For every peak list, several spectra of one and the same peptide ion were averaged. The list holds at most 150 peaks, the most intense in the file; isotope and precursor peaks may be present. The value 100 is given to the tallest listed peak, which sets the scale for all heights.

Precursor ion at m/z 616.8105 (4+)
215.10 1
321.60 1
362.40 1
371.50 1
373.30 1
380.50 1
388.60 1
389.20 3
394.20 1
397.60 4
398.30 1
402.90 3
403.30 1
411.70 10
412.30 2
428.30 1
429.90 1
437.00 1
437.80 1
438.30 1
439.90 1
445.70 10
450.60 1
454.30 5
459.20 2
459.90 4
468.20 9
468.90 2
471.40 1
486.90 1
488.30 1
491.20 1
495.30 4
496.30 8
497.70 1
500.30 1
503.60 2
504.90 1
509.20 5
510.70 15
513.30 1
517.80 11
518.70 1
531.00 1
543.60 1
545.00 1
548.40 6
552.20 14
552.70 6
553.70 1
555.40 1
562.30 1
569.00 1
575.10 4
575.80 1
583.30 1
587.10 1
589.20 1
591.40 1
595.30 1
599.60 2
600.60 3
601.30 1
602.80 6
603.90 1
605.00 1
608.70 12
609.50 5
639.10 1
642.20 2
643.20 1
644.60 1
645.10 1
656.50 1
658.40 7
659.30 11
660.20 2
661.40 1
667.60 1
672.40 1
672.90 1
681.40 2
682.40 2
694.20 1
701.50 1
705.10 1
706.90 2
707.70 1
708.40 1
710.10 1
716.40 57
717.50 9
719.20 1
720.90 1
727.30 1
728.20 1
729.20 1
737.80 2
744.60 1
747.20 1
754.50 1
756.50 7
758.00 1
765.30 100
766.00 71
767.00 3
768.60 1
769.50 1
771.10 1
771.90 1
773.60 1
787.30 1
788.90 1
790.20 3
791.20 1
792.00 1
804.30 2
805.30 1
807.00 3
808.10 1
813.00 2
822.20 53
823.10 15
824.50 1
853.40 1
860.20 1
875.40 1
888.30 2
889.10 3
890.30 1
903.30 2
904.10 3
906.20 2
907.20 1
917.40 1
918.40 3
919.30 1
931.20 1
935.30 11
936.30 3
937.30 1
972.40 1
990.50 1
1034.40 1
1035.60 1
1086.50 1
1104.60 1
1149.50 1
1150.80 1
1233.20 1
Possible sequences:
1) KDEDGNYLVDVILDEAANKGTGK | confident, 99%
Modifications: none; Formula: C105H170N28O40; Calculated monoisotopic mass: 2463.2129 Da; Share of listed intensity explained: 43%; Protein: 6-phosphogluconate dehydrogenase, decarboxylating (gnd, P00350); Location: 242-264; Taxon: Escherichia coli; Order taken from the database: K1-N6, D10-V11, L13-K23
Matched peaks: 411.70 [b7++] | 468.20 [b8++] | 510.70 [y15+++] | 517.80 [b9++] | 548.40 [y16+++] | 552.20 [y11++] | 608.70 [y12++] | 642.20 [b6-NH3+] | 643.20 [b6-NH3+ 13C] | 659.30 [b6+] | 660.20 [b6+ 13C] | 681.40 [b12++] | 765.30 [y15++] | 813.00 [y16-H2O++] | 822.20 [b7+ or y16++] | 918.40 [b8-NH3+] | 919.30 [b8-NH3+ 13C] | 935.30 [b8+] | 936.30 [b8+ 13C]

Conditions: This one is from Escherichia coli. Fragmentation: CID. Low-resolution MS/MS; allow 0.5 m/z on fragment masses.